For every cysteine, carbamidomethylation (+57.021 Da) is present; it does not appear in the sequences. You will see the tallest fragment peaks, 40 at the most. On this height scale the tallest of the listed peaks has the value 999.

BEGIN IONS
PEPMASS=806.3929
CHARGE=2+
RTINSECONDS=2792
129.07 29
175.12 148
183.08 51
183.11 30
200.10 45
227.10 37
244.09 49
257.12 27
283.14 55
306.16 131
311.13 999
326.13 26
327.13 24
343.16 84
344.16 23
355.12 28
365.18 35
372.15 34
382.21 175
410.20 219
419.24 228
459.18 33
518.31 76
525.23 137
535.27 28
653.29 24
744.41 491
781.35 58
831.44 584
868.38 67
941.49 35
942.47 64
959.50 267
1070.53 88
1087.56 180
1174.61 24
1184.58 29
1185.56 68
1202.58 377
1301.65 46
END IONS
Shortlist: {"[Gln->pyro-Glu]-QAQVDQQSPEVLMR": "99%"}
PTMs: cyclisation to pyroglutamate on the N-terminus | Monoisotopic mass: 1610.7723 Da | Intensity explained: 96% | Bonds covered: 11 of 13 | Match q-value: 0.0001 | Source protein: Slr1276 protein (slr1276, P74188) | Protein's organism: Synechocystis sp. | Observed mass: 1610.771 Da | Order taken from the database: Q1-A2, P9-E10
Annotated peaks:
175.12  y(1)+
183.08  b(2)+
200.10  AQ internal
227.10  PE internal
244.09  DQ internal
257.12  QQ internal
283.14  a(3)+
306.16  y(2)+
311.13  b(3)+
343.16  QVD internal
344.16  QQS internal
372.15  DQQ internal
382.21  a(4)+
410.20  b(4)+
419.24  y(3)+
459.18  DQQS internal
518.31  y(4)+
525.23  b(5)+
535.27  y(9)-H2O++
653.29  b(6)+
744.41  y(6)+
781.35  b(7)+
831.44  y(7)+
868.38  b(8)+
941.49  y(8)-H2O+
942.47  y(8)-NH3+
959.50  y(8)+
1070.53  y(9)-NH3+
1087.56  y(9)+
1184.58  y(10)-H2O+
1185.56  y(10)-NH3+
1202.58  y(10)+
1301.65  y(11)+

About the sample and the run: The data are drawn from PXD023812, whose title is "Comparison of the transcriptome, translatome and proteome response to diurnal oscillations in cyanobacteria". Source organism: Synechocystis sp. PCC 6803 substr. GT-I. Sample conditions: strain: PCC 6803 substrain GT-I; material: cells; medium: BG-11; setting: turbidostat photobioreactor, artificial day-night light regime, 7% CO2. Protein digestion was performed with trypsin. Instrument: Q Exactive HF, HCD.